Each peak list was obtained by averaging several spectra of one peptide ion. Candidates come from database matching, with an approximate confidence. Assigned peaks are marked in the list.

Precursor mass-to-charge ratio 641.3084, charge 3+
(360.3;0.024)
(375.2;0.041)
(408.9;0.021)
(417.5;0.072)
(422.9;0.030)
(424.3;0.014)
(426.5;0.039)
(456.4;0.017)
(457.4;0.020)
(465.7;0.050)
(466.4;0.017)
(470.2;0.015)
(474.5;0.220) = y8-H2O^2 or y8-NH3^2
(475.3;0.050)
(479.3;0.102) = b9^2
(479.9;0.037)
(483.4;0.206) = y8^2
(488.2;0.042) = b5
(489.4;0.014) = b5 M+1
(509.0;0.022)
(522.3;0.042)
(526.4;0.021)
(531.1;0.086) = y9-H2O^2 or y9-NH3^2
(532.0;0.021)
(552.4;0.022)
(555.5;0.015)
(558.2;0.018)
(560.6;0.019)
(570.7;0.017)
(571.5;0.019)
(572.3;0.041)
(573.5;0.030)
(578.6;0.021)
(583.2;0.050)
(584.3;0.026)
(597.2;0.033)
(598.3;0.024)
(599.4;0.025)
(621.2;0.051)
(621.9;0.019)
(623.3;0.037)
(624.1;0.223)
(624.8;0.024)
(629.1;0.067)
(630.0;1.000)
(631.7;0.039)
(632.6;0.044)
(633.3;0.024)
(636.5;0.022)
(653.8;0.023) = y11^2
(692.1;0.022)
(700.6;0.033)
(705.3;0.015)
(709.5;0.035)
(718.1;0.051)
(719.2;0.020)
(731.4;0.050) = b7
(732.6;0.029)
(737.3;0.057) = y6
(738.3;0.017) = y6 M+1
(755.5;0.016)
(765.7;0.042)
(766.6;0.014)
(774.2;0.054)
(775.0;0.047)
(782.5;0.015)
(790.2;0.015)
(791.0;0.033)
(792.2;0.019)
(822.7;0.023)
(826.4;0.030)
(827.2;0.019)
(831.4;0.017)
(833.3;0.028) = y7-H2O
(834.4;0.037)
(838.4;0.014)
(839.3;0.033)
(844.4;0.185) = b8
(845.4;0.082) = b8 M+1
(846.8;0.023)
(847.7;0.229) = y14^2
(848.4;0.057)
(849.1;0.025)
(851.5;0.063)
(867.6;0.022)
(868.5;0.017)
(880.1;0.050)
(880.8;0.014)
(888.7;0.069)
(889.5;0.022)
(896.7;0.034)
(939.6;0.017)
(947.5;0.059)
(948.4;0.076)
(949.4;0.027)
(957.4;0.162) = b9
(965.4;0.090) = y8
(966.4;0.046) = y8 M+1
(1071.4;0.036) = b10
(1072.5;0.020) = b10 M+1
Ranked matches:
  LGGM(ox)IQDLINNTNM(ox)NNK: very strong, 99%
Modifications: oxidation on M4 and oxidation on M14; Explained intensity: 32%; Residues the ladder does not order: L1-G3, M4-I5, T12-K17

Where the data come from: Derived from Plasmodium falciparum. The peptide ions were fragmented by CID. Fragment masses are of low resolution, good to about 0.5 m/z.